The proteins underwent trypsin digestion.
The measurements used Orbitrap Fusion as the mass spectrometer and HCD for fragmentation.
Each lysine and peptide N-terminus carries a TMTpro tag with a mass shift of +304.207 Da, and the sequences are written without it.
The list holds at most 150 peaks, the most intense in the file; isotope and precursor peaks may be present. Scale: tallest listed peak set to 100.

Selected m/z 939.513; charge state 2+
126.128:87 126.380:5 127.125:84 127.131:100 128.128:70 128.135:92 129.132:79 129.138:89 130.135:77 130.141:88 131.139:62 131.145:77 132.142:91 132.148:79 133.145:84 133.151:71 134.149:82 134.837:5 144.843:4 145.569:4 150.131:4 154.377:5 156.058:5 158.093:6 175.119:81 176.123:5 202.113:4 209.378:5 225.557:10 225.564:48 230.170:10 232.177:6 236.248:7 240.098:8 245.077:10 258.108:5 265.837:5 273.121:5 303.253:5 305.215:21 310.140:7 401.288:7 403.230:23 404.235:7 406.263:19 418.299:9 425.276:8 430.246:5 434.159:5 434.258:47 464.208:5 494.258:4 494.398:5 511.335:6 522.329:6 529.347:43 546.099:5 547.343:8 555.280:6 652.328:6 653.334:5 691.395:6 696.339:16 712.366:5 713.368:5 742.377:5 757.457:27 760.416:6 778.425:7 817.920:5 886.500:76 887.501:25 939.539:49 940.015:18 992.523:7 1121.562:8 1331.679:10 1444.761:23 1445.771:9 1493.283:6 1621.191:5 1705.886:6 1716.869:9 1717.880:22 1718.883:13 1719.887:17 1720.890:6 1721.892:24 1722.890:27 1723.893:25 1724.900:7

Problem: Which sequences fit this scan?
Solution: ELGSSVDEVEQLIR - 99%

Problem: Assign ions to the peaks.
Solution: reporter (126.128) | reporter (127.125) | reporter (127.131) | reporter (128.128) | reporter (128.135) | reporter (129.132) | reporter (129.138) | reporter (130.135) | reporter (130.141) | reporter (131.139) | reporter (131.145) | reporter (132.142) | reporter (132.148) | reporter (133.145) | reporter (133.151) | reporter (134.149) | y_1-NH3 (158.093) | y_1 (175.119) | y_1+i (176.123) | internal EQ-H2O (240.098) | internal DE (245.077) | internal EQ (258.108) | cleaved tag (305.215) | y_3 (401.288) | a_1 (406.263) | b_1 (434.258) | y_4-H2O (511.335) | y_4 (529.347) | b_2 (547.343) | b_4 (691.395) | y_6 (757.457) | b_5-H2O (760.416) | b_5 (778.425) | y_7 (886.500) | y_7+i (887.501) | b_7 (992.523) | b_8 (1121.562) | y_12 (1331.679) | y_13 (1444.761) | y_13+i (1445.771)

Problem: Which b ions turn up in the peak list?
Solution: b1, b2, b4, b5, b7 and b8.